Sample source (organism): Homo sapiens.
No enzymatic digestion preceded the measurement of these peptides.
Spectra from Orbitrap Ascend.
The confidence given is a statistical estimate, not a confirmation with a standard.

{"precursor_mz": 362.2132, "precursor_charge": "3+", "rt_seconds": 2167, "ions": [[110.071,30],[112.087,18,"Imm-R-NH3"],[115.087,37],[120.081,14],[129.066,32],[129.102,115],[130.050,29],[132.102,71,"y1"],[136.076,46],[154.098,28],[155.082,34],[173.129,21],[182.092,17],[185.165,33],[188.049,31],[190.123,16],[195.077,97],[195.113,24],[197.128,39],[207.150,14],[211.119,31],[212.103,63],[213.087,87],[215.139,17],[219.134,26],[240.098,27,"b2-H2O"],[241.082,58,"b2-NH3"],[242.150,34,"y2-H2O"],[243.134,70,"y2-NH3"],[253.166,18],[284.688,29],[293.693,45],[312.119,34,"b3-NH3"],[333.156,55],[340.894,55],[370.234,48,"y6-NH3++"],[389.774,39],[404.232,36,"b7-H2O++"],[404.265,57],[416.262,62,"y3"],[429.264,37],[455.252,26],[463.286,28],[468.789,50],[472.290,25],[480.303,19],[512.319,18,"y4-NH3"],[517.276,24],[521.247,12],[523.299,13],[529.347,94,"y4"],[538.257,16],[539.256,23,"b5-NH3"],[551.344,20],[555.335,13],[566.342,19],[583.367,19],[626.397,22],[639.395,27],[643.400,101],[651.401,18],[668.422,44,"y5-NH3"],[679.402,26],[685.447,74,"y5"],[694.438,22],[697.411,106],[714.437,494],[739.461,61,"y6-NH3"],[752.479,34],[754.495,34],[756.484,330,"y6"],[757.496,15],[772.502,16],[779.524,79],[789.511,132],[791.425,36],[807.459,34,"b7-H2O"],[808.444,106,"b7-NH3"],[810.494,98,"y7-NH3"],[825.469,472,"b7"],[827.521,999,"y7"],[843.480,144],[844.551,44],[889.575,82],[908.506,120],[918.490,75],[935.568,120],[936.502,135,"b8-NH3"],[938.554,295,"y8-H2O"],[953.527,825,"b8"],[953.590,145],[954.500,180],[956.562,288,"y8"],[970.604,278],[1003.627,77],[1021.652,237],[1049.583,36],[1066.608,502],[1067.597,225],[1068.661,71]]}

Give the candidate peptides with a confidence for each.
QEAARLRQL
Probability: 0.99

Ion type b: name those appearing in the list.
b7 and b8.

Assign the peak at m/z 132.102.
The m/z 132.102 peak is y1, meaning the last residue (L), charge 1+.

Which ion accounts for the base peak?
m/z 827.521 is assigned as y7, that is, the last 7 residues (AARLRQL), charge 1+.